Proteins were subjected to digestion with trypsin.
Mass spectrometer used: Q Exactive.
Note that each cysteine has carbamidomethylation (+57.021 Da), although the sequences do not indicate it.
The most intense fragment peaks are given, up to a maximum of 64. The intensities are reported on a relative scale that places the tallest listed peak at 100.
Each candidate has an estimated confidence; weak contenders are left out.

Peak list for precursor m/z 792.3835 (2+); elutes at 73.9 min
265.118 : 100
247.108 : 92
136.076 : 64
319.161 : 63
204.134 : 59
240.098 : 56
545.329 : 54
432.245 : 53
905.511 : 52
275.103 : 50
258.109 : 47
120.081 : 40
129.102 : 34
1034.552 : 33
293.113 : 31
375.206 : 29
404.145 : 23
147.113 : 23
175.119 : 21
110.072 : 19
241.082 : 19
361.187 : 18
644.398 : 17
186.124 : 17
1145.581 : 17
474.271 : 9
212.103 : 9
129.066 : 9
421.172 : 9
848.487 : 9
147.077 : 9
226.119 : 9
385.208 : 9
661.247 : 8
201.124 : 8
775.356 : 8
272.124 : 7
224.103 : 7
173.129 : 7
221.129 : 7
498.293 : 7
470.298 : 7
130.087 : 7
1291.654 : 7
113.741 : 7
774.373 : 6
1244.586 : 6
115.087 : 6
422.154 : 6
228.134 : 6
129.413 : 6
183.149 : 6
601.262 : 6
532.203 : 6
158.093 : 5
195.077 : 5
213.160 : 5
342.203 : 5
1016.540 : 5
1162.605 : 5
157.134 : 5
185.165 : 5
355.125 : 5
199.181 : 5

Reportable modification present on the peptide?
Negative.

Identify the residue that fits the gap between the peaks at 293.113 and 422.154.
The gap amounts to 129.041; the matching residue is glutamate (E) at residue mass 129.043.

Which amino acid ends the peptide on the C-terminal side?
Lysine, i.e. K.

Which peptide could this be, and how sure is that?
EYEQEGGFVLLDGK 99%

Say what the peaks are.
a2: 265.118
Y immonium: 136.076
y3: 319.161
y2: 204.134
internal EQ-H2O: 240.098
y5: 545.329
y4: 432.245
y9: 905.511
b2-H2O: 275.103
internal EQ: 258.109
F immonium: 120.081
y1-H2O: 129.102
y10: 1034.552
b2: 293.113
b3-H2O: 404.145
y1: 147.113
internal GGFV: 361.187
y6: 644.398
y2-H2O: 186.124
y11-NH3: 1145.581
internal YEQ: 421.172
y8: 848.487
b5-H2O: 661.247
y1-NH3: 130.087
y12: 1291.654
b3: 422.154
b4-H2O: 532.203
internal VL: 213.160
internal LLD: 342.203
y10-H2O: 1016.540
y11: 1162.605
internal VL-CO: 185.165

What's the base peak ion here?
m/z 265.118 is due to a2, that is, the first 2 residues (EY), charge 1+, minus CO.

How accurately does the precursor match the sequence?
Expected m/z 792.3830; deviation +0.6 ppm.

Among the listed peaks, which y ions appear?
y1, y2, y3, y4, y5, y6, y8, y9, y10, y11 and y12.